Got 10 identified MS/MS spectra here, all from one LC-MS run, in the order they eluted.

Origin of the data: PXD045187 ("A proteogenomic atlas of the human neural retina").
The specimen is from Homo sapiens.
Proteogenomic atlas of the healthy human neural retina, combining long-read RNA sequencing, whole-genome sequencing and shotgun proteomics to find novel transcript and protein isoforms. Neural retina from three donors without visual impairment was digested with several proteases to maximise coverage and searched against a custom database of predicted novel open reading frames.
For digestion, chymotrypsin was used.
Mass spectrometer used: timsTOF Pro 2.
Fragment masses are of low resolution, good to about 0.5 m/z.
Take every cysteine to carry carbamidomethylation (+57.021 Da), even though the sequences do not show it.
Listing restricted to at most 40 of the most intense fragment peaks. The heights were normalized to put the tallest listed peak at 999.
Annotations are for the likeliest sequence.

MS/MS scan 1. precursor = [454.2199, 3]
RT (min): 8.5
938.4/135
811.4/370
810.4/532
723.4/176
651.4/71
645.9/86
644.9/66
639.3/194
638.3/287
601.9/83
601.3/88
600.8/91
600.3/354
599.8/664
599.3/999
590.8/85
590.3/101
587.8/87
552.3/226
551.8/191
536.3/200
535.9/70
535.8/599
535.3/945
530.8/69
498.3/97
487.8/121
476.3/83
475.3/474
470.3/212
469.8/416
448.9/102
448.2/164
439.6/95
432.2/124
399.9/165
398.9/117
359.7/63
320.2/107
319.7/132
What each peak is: 475.3 y3 +HRY; 638.3 y4 +Y; 319.7 y4 2+; 810.4 y6 +GD; 938.4 y7 +K; 469.8 y7 2+; 535.3 y8 2+ +M; 599.3 y9 2+ +K; 399.9 y9 3+; 723.4 b6; 448.2 prec-H2O 3+; 476.3 y3 13C
Top candidate: YKMKGDYHRY
Est. probability: 99%

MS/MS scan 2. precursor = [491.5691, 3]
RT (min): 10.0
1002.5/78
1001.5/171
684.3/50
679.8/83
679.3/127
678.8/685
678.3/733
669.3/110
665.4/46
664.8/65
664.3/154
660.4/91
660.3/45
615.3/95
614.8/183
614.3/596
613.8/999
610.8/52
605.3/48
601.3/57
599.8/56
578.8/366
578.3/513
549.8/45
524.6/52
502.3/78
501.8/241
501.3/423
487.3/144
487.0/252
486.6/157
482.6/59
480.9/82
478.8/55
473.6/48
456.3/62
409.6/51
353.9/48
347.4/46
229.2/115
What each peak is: 660.4 b6; 1001.5 b9 +PED; 501.3 b9 2+; 549.8 b10 2+ +P; 578.3 b11 2+ +G; 613.8 b12 2+ +A; 678.3 b13 2+ +E; 229.2 y2-H2O; 669.3 b13-H2O 2+; 1002.5 b9 13C
Top candidate: RNKSSSPEDPGAEV
Est. probability: 99%

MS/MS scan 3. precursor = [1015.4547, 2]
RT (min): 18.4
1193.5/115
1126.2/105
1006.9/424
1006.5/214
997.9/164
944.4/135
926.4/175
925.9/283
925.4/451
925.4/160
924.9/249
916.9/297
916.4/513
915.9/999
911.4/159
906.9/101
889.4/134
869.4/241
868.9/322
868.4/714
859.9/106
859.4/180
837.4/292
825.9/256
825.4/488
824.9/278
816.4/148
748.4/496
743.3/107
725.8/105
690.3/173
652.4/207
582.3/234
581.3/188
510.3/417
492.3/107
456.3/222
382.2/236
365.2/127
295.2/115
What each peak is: 295.2 y2 +LY; 382.2 y3 +S; 510.3 y4 +Q; 581.3 y5 +A; 652.4 y6 +A; 837.4 y9 +GGA; 944.4 y19 2+; 456.3 b5; 748.4 b7 +YE; 1193.5 b12; 824.9 b18 2+; 868.4 b19 2+ +S; 924.9 b20 2+ +L; 365.2 y3-NH3; 492.3 y4-H2O; 1006.9 prec-H2O 2+
Top candidate: AAQGKYEGSGEDGGAAAQSLY
Est. probability: 99%

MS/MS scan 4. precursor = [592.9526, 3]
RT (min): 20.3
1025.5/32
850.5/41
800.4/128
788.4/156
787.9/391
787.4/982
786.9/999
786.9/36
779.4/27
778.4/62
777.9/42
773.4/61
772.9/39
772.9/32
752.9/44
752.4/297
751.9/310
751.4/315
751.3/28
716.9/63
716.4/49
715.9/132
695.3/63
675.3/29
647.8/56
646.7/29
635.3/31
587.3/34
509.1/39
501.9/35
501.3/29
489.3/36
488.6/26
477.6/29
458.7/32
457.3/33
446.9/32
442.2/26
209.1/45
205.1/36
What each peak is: 205.1 y1 +W; 800.4 y7; 1025.5 y9 +PQ; 209.1 b2 +HA; 695.3 b6; 489.3 b9 2+ +GPQ; 715.9 b13 2+; 751.4 b14 2+ +A; 786.9 b15 2+ +A; 777.9 b15-H2O 2+
Top candidate: HAPLEM[+15.9949]GPQPRAEAAW
Est. probability: 90%

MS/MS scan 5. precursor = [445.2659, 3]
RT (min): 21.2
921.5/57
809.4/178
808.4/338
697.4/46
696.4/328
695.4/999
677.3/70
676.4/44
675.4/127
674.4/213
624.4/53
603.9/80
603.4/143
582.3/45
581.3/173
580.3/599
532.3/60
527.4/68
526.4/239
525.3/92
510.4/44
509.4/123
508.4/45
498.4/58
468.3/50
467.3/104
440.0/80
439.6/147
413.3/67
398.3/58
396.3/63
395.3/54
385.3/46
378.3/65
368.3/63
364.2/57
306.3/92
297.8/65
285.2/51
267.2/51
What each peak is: 467.3 y3 +REY; 580.3 y4 +I; 695.4 y5 +D; 808.4 y6 +I; 921.5 y7 +L; 603.4 y10 2+ +GKV; 413.3 b4; 526.4 b5 +L; 677.3 y5-H2O; 395.3 b4-H2O; 508.4 b5-H2O; 509.4 b5-NH3; 439.6 prec-H2O 3+; 510.4 b5-NH3 13C; 527.4 b5 13C; 581.3 y4 13C; 696.4 y5 13C; 809.4 y6 13C
Top candidate: KGKVLIDIREY
Est. probability: 98%

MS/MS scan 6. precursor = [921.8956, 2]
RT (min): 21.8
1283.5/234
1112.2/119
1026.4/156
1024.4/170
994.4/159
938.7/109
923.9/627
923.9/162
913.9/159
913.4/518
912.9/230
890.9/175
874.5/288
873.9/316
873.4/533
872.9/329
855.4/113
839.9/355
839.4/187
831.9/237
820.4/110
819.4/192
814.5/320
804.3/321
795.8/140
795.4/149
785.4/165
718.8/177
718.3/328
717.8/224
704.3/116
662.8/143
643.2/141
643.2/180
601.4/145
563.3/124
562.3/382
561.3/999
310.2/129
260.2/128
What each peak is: 819.4 y8; 260.2 b2 +KM; 561.3 b4 +WD; 795.4 b6 +PH; 1024.4 b8 +ND; 717.8 b12 2+; 839.4 b15 2+ +GDA; 704.3 y7-H2O; 913.4 prec-H2O 2+; 562.3 b4 13C; 820.4 y8 13C
Top candidate: KMWDPHNDPNAQGDAF
Est. probability: 90%

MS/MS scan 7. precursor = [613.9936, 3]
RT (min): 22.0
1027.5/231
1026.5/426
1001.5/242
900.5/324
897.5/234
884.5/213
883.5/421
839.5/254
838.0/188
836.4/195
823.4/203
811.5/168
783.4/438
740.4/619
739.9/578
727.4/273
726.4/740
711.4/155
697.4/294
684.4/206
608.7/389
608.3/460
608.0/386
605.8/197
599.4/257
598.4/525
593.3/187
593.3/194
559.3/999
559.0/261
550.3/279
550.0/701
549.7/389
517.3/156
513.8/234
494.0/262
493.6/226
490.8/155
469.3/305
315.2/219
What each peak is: 900.5 y8; 1001.5 y9 +T; 469.3 b4; 598.4 b5 +E; 726.4 b6 +Q; 839.5 b7 +L; 711.4 b12 2+; 739.9 b13 2+ +G; 493.6 b13 3+; 838.0 b15 2+ +PV; 559.3 b15 3+; 811.5 a7; 608.3 prec-H2O 3+; 599.4 b5 13C; 727.4 b6 13C
Top candidate: RAQLEQLTTKDHGPVF
Est. probability: 99%

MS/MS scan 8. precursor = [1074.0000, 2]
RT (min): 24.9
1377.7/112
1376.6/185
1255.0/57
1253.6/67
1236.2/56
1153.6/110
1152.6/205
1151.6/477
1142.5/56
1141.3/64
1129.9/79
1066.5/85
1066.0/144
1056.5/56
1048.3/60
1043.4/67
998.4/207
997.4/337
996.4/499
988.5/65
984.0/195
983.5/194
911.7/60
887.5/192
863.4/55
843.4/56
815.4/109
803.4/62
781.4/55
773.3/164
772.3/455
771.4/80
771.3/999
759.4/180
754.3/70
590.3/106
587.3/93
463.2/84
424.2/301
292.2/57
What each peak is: 424.2 y3 +NQY; 771.3 y6 +PSY; 996.4 y8 +PQ; 759.4 b8; 887.5 b9 +Q; 988.5 b10 +T; 1151.6 b11 +Y; 1376.6 b13 +PQ; 292.2 y2-H2O; 754.3 y6-NH3; 587.3 y4 or b6; 1066.0 prec-NH3 2+; 997.4 y8 13C; 1152.6 b11 13C; 1377.7 b13 13C
Top candidate: TPPPPPTAQTYPQPSYNQY
Est. probability: 90%

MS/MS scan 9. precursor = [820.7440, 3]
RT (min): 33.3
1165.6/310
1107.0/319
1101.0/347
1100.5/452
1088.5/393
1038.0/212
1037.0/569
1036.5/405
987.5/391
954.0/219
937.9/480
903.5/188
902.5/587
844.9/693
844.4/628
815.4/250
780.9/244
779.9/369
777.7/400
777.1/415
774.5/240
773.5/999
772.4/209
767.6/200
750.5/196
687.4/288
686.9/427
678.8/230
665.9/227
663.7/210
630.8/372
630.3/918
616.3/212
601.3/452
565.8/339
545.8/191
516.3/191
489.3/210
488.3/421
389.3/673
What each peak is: 389.3 y3 +KEL; 488.3 y4 +V; 773.5 y7 +GEV; 902.5 y8 +E; 1088.5 y9 +W; 601.3 y10 2+ +L; 665.9 y11 2+ +E; 516.3 b9 2+; 565.8 b10 2+ +V; 686.9 b12 2+ +EL; 779.9 b13 2+ +W; 844.4 b14 2+ +E; 987.5 b17 2+ +GEV; 1037.0 b18 2+ +V; 1100.5 b19 2+ +K; 1165.6 b20 2+ +E; 630.3 b11 2+ or y16 3+; 774.5 y7 13C; 903.5 y8 13C
Top candidate: TTQNQKSQDVELWEGEVVKEL
Est. probability: 99%

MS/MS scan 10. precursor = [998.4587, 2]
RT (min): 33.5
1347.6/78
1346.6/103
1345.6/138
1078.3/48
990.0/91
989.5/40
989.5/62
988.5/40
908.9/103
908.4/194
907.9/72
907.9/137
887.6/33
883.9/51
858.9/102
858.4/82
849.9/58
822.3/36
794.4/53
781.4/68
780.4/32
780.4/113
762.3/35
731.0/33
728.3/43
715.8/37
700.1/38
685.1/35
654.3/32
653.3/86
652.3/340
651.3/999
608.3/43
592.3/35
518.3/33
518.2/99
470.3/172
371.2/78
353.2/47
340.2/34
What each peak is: 651.3 y6; 780.4 y7 +E; 518.2 b5; 728.3 b7 +PL; 1345.6 b12; 858.4 b16 2+; 907.9 b17 2+ +V; 762.3 y7-H2O; 989.5 prec-H2O 2+; 652.3 y6 13C; 1346.6 b12 13C
Top candidate: VMGDDPLRNFAEPGSEVY
Est. probability: 90%